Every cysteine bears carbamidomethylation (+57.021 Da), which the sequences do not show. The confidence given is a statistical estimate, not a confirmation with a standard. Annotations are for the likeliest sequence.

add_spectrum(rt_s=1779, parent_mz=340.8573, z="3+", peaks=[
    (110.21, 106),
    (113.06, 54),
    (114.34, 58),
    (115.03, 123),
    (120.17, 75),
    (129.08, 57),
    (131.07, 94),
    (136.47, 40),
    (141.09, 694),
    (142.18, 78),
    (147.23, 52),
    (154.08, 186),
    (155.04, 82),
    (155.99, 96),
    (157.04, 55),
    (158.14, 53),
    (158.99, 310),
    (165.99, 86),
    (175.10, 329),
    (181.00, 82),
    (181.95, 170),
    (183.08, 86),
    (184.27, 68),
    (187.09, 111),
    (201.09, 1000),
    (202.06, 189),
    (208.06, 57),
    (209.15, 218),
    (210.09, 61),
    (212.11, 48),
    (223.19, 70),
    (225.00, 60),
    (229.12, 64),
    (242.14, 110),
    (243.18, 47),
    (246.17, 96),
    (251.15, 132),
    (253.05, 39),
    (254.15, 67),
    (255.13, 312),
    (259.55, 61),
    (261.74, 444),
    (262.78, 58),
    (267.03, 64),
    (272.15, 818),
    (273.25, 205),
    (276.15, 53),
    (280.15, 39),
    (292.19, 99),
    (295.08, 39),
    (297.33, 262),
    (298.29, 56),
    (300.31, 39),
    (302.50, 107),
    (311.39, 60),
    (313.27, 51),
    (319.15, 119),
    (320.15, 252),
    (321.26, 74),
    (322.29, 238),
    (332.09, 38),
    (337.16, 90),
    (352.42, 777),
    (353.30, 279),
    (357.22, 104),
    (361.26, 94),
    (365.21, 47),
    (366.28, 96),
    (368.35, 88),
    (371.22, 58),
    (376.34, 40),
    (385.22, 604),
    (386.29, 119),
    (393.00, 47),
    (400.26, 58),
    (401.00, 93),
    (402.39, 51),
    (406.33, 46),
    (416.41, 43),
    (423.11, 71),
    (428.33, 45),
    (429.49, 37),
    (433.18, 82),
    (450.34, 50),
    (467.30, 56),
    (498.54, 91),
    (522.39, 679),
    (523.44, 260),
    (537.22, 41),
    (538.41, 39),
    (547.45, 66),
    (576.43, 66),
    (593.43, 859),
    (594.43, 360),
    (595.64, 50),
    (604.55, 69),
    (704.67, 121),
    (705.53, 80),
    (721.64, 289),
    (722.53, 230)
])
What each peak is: y1 +R at 175.10, y2 +P at 272.15, y3 +L at 385.22, y4 +H at 522.39, y4(2+) at 261.74, y5 +A at 593.43, y5(2+) at 297.33, y6(2+) +Q at 361.26, b2 +AD at 187.09, b3 +I at 300.31, b4 +Q at 428.33, a2 at 158.99, imm(H) at 110.21, y3 isotope at 386.29, y4 isotope at 523.44, y5 isotope at 594.43
Peptide candidates:
  ADIQAHLPR | 99%
Formula: C44H73N15O13; Calculated monoisotopic mass: 1019.5512 Da; Error: -1.1 ppm; Bonds covered: 7 of 8; Order not shown by the fragments: A1-D2

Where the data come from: The sample comes from Methylorubrum extorquens PA1. Sample details: strain: PA1; material: bacterial cells. Digestion of the proteins employed trypsin. The mass spectrometer used was Orbitrap Fusion, with HCD as the fragmentation method. Low-resolution MS/MS; allow 0.5 m/z on fragment masses.